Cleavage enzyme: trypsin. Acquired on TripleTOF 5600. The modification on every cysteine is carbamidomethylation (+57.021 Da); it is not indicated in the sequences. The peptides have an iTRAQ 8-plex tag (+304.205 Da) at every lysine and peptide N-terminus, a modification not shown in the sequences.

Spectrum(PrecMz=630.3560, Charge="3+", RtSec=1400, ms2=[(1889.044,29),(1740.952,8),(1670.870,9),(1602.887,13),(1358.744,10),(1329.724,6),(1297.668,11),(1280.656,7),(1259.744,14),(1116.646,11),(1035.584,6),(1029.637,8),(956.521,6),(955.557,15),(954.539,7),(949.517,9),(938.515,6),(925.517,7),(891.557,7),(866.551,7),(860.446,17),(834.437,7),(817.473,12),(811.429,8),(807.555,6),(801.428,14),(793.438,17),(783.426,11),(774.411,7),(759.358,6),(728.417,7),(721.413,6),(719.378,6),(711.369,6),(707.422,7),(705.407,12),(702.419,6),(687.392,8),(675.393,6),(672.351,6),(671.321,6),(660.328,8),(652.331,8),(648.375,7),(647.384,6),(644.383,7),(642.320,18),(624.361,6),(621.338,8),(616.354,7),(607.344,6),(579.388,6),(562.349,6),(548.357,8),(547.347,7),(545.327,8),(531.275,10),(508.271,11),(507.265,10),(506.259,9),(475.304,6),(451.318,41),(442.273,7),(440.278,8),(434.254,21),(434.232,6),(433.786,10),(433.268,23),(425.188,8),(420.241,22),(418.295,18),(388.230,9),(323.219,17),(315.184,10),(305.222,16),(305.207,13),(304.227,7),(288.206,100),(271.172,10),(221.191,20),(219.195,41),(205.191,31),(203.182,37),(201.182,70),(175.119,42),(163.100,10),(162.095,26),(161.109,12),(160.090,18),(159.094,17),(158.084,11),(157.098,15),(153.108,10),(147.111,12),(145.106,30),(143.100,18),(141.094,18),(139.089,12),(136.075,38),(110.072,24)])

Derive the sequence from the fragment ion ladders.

Precursor m/z 630.3560 at 3+ works out to 1888.046 Da neutral mass.

y ladder from the C-terminus, baseline water + proton = 19.018:
y1 175.119: +156.101 = R
y2 288.206: +113.087 = L/I
y 660.328: +372.122 = a gap that this step does not resolve
y 860.446: +200.118 = a gap that may be L/I + S, or T + V (this step gives no order)
MH+ - last y ion: 1028.61 = a gap that this step does not resolve

Start at 1.007 (a proton) and follow the b series from the N-terminus:
b1 434.254: +433.247 = E with the terminal +304.21
b2 866.551: +432.297 = K(+304.21)
b4 1116.646: +250.095 = a gap that may be S + Y (this step gives no order)

From b 866.551, y 860.446 and the neutral mass: 163.06 = Y
From b 1116.646, y 860.446 and the neutral mass: 87.03 = S
From b 1116.646, y 660.328 and the neutral mass: 113.09 = L/I

The steps fix EKYSL{372.122}LR, where a mass stands for residues that they leave open. Each L may be isoleucine.

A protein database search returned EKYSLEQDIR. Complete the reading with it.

The gap of 372.122 is EQD, calculated 372.128.
Whole peptide: calculated 1888.052 Da, measured 1888.046.

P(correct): 99%
Annotation:
| m/z | ion |
|---|---|
| 288.206 | y2 |
| 175.119 | y1 |
| 136.075 | immonium Y |
| 434.254 | b1 |
| 642.320 | y5-H2O |
| 860.446 | y7 |
| 801.428 | b8++ |
| 1116.646 | b4 |
| 271.172 | y2-NH3 |
| 433.786 | b2++ |
| 660.328 | y5 |
| 1029.637 | b3 |
| 866.551 | b2 |
| 728.417 | y9++ |
| 624.361 | parent-H2O+++ |